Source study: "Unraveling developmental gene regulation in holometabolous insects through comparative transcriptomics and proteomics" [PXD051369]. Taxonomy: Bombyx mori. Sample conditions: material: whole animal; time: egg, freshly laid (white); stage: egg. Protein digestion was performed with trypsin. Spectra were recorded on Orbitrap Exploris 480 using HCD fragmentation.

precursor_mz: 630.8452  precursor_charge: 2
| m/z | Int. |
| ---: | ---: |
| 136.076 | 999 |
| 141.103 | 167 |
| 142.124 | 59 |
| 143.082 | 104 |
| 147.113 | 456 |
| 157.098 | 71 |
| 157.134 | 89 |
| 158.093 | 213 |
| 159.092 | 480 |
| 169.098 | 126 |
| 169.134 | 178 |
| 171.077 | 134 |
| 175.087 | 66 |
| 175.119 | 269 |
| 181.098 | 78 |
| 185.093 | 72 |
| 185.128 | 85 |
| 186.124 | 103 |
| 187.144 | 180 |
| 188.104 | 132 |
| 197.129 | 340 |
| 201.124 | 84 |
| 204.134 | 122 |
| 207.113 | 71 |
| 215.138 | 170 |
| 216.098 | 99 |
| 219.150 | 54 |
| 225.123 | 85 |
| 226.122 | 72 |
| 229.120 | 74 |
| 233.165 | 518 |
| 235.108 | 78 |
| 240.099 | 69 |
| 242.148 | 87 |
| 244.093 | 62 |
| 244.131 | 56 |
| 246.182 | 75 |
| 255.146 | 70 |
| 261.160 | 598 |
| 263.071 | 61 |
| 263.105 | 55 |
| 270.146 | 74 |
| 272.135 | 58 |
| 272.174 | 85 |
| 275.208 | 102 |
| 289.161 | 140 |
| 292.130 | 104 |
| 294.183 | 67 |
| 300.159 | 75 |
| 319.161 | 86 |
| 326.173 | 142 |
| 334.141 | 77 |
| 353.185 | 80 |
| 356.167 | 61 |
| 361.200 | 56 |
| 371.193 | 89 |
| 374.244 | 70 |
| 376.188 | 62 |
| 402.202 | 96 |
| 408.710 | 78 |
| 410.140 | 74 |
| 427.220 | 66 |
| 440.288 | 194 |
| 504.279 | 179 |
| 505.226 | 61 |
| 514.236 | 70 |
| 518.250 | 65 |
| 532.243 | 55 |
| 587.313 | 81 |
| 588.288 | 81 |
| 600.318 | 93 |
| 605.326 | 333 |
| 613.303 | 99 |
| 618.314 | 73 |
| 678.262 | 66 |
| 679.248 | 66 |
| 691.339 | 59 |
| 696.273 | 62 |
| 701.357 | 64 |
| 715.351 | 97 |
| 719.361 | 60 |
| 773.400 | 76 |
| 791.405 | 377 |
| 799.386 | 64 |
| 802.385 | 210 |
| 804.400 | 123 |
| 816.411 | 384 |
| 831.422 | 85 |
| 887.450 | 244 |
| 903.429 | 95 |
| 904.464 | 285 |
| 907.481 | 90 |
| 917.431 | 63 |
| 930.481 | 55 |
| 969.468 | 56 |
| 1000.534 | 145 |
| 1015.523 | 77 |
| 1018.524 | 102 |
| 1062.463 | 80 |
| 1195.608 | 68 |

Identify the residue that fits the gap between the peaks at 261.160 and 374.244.
Difference 113.084, in line with leucine or isoleucine (L/I) (residue mass 113.084).

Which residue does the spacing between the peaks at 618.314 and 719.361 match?
The gap comes to 101.047. The residue that fits is threonine (T), residue mass 101.048.

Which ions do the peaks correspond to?
147.113 is y(1)+ +K; 505.226 is y(4)+ +DEN; 618.314 is y(5)+ +L; 719.361 is y(6)+ +T; 816.411 is y(7)+ +P; 408.710 is y(7)++; 887.450 is y(8)+ +A; 261.160 is b(2)+ +IF; 374.244 is b(3)+ +I; 1000.534 is b(9)+; 244.131 is y(2)-NH3+; 701.357 is y(6)-H2O+; 799.386 is y(7)-NH3+; 233.165 is a(2)+; 270.146 is int. APT; 427.220 is int. PTLD

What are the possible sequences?
IFIAPTLDENK
Assignment confidence: 99%

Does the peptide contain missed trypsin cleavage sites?
None were missed.

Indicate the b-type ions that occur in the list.
b2, b3 and b9.